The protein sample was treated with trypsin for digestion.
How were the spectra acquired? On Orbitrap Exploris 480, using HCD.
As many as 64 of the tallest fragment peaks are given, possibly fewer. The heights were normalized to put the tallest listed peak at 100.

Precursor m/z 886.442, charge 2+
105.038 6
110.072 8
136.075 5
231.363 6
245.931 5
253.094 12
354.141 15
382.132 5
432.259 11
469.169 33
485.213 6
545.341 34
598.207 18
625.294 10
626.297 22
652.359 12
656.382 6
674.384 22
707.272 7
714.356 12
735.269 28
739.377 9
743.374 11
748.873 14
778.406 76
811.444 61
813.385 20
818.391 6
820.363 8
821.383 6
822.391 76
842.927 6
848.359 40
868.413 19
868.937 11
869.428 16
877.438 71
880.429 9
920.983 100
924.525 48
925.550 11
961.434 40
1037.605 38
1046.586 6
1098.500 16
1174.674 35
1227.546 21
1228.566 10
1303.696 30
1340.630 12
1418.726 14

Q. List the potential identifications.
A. SEHDEHLIHEIREK (0.99)

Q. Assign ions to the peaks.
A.
m/z 432.259: y3+
m/z 545.341: y4+
m/z 674.384: y5+
m/z 811.444: y6+
m/z 924.525: y7+
m/z 1037.605: y8+
m/z 1174.674: y9+
m/z 1303.696: y10+
m/z 652.359: y10++
m/z 1418.726: y11+
m/z 778.406: y12++
m/z 842.927: y13++
m/z 354.141: b3+
m/z 469.169: b4+
m/z 598.207: b5+
m/z 735.269: b6+
m/z 848.359: b7+
m/z 961.434: b8+
m/z 1098.500: b9+
m/z 1227.546: b10+
m/z 1340.630: b11+
m/z 748.873: b12++
m/z 813.385: b13++
m/z 656.382: y5-H2O+
m/z 707.272: a6+
m/z 820.363: a7+
m/z 877.438: precursor-H2O++
m/z 253.094: int HD
m/z 110.072: H immonium

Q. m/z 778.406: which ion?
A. m/z 778.406: y12++, the last 12 residues (HDEHLIHEIREK), charge 2+.